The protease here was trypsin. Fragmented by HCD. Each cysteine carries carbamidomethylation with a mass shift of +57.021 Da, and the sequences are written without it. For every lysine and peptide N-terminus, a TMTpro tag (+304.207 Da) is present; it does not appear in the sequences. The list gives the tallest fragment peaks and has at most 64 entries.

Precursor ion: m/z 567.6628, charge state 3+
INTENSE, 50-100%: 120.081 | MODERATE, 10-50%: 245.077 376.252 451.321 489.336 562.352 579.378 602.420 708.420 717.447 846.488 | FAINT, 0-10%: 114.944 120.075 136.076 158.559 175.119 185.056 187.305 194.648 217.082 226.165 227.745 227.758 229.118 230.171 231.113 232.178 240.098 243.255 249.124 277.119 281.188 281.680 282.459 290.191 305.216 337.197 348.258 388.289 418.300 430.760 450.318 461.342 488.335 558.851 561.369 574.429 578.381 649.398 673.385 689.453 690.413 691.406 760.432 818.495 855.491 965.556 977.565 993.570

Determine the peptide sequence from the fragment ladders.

With m/z 567.6628 and charge 3+, the precursor has a neutral mass of 1699.967 Da.

Beginning at water plus a proton (19.018), read the y ions from the C-terminus:
y1 451.321: +432.303 = K(+304.21)
y2 579.378: +128.057 = Q
y3 708.420: +129.042 = E
y4 855.491: +147.071 = F
Intact peptide (MH+) less the final y ion: 845.48 = residues not identified by this step

b ions in order from the N-terminus, measured from a proton (1.007):
b1 376.252: +375.245 = A with the terminal +304.21
b2 489.336: +113.084 = L/I
b3 602.420: +113.084 = L/I
b4 717.447: +115.027 = D
b5 846.488: +129.041 = E

Calculated mass 1699.964 Da; matched peptide AIIDEFEQK. The steps do not tell L from I, so the letters chosen there are not shown by the ladders.

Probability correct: 0.99
Annotated peaks:
m/z 120.081: imm(F)
m/z 217.082: int DE-CO
m/z 226.165: y1^2
m/z 229.118: int ID
m/z 245.077: int DE
m/z 249.124: int EF-CO
m/z 277.119: int EF
m/z 281.680: y2-NH3^2
m/z 290.191: y2^2
m/z 305.216: intact tag
m/z 348.258: a1
m/z 376.252: b1
m/z 451.321: y1
m/z 461.342: a2
m/z 489.336: b2
m/z 561.369: y2-H2O
m/z 562.352: y2-NH3
m/z 574.429: a3
m/z 579.378: y2
m/z 602.420: b3
m/z 689.453: a4
m/z 690.413: y3-H2O
m/z 708.420: y3
m/z 717.447: b4
m/z 818.495: a5
m/z 846.488: b5
m/z 855.491: y4